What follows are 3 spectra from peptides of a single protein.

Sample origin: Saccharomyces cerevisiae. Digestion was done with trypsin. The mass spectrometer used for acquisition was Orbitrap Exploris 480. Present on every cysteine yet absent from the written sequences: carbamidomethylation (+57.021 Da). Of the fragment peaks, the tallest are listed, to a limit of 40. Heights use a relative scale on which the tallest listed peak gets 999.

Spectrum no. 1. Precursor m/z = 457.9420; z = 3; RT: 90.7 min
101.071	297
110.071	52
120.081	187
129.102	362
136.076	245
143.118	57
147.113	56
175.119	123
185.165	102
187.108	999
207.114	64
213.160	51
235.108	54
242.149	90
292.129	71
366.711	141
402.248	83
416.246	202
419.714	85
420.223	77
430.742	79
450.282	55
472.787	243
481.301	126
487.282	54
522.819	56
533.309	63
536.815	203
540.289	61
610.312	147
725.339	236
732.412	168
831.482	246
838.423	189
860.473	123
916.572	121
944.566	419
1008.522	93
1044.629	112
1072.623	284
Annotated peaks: y2 (187.108), b8 (944.566), Imm-Q (101.071), b9 (1072.623), b7 (831.482), b8(2+) (472.787), b9(2+) (536.815), b7(2+) (416.246), b6 (732.412), b6(2+) (366.711), a8 (916.572), a9 (1044.629), a2 (185.165), int LQ (242.149), Imm-H (110.071), b2 (213.160)
Match: VLHRPEVLQLPA (high, 99%)

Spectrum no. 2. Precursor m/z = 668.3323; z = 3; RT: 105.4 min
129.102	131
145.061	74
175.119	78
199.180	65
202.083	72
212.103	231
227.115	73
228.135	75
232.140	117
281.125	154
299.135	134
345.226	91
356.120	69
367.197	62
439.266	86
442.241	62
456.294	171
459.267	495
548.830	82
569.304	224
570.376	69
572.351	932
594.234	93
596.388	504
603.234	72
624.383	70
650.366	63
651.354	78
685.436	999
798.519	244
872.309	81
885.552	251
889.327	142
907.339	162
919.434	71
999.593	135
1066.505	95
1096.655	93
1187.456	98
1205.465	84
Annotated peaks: y6 (685.436), y5 (572.351), y4 (459.267), y8 (885.552), y7 (798.519), int PN (212.103), b11 (907.339), int SPN-H2O (281.125), b11-H2O (889.327), y9 (999.593), int SPN (299.135), y2 (232.140), b14-H2O (1187.456), y10 (1096.655), y3 (345.226), b14 (1205.465), y10(2+) (548.830), y1 (175.119), int LN (228.135), b2 (145.061), b3 (202.083), b5-NH3 (356.120), y4-NH3 (442.241)
Match: SGGGNSESSGSPNSLLLNIGR (high, 99%)

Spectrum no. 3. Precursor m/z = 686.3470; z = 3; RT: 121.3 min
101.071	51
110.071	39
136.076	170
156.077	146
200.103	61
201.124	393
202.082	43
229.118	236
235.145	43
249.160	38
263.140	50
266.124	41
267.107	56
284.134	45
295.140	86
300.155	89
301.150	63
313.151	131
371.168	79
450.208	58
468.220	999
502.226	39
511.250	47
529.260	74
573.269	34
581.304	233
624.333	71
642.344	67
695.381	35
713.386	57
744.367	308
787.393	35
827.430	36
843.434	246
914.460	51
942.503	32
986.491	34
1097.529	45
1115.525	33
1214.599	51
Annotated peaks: y4 (468.220), a2 (201.124), y6 (744.367), y7 (843.434), b2 (229.118), y5 (581.304), Imm-Y (136.076), y1 (156.077), int PSQ (313.151), b3 (300.155), int PSQ-H2O (295.140), y3 (371.168), b5 (529.260), b6-H2O (624.333), b6 (642.344), int AQT (301.150), int AQ (200.103), y4-H2O (450.208), b7 (713.386), y2-NH3 (267.107), Imm-Q (101.071), b9 (914.460), b12 (1214.599), int VY (263.140), b5-H2O (511.250), y2 (284.134), b11-H2O (1097.529), int VY-CO (235.145), int NS (202.082), y2-H2O (266.124), Imm-H (110.071), b8 (827.430), b11 (1115.525), y8 (942.503)
Match: DIAQTLANSSNVVYLPSQH (high, 99%)

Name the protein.
Prohibitin-1 (PHB1, P40961).

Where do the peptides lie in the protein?
VLHRPEVLQLPA (96-107), DIAQTLANSSNVVYLPSQH (248-266), SGGGNSESSGSPNSLLLNIGR (267-287).

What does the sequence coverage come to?
52 of 287 residues covered (18%).